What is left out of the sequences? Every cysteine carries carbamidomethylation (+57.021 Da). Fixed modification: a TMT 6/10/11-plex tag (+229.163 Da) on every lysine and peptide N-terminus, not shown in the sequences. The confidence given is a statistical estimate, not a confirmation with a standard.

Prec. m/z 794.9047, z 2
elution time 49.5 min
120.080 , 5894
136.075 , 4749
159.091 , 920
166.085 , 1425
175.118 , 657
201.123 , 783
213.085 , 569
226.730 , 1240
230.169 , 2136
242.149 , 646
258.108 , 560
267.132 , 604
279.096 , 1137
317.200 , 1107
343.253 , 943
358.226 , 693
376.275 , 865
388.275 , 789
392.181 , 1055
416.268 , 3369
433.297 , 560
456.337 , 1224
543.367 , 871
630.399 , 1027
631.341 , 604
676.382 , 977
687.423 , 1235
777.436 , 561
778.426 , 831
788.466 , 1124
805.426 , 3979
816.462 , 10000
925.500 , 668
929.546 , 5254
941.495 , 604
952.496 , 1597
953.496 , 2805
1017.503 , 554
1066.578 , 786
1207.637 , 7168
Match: SVPYEFLQETF
Posterior probability: 0.99
Modifications: only the fixed ones | Molecular formula: C73[13C]4H110N13[15N]O22 | Calculated mass: 1587.8024 Da | Mass error: -4.7 ppm | Explained intensity: 37% | Bonds covered: 7 of 10 | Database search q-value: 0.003 | Observed mass: 1587.795 Da
Assignments: 166.085 y1 +F, 267.132 y2 +T, 317.200 b1 +S, 416.268 b2 +V, 676.382 b4 +PY, 805.426 b5 +E, 952.496 b6 +F, 388.275 a2, 777.436 a5, 120.080 Imm-F, 136.075 Imm-Y, 230.169 cleaved tag

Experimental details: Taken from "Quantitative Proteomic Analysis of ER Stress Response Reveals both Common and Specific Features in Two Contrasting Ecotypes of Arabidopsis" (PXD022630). In terms of species, the sample is from Arabidopsis thaliana. The sample: material: whole seedlings. Cleaved with trypsin. Acquisition details: instrument Q Exactive, fragmentation HCD.